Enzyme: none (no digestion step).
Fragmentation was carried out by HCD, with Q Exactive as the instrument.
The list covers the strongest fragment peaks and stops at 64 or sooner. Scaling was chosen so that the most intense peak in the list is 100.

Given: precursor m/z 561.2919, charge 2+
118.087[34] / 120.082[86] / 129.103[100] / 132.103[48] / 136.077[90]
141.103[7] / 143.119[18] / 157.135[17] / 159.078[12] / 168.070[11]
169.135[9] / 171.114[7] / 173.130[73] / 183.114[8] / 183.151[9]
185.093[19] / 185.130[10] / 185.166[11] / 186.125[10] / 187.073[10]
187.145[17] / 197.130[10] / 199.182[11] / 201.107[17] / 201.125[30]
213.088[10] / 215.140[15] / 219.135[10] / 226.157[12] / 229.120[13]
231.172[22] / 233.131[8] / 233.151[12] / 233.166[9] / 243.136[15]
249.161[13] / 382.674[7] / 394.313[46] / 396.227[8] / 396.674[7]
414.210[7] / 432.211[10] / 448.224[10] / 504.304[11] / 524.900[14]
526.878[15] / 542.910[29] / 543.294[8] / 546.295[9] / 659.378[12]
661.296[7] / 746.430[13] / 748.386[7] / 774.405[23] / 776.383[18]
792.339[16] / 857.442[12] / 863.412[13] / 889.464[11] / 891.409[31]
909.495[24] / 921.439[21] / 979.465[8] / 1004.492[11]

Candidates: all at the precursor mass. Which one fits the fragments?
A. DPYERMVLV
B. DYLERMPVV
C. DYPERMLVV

A, which is DPYERMVLV. b and y ion matches: 10 for A, 2 for B and 6 for C.

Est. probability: 99%
Fragment ions:
m/z 118.087: y1
m/z 136.077: immonium Y
m/z 185.093: a2
m/z 213.088: b2
m/z 231.172: y2
m/z 396.674: b6²⁺
m/z 661.296: b5
m/z 746.430: y6
m/z 776.383: int(PYERMV)
m/z 792.339: b6
m/z 863.412: a7
m/z 891.409: b7
m/z 909.495: y7
m/z 1004.492: b8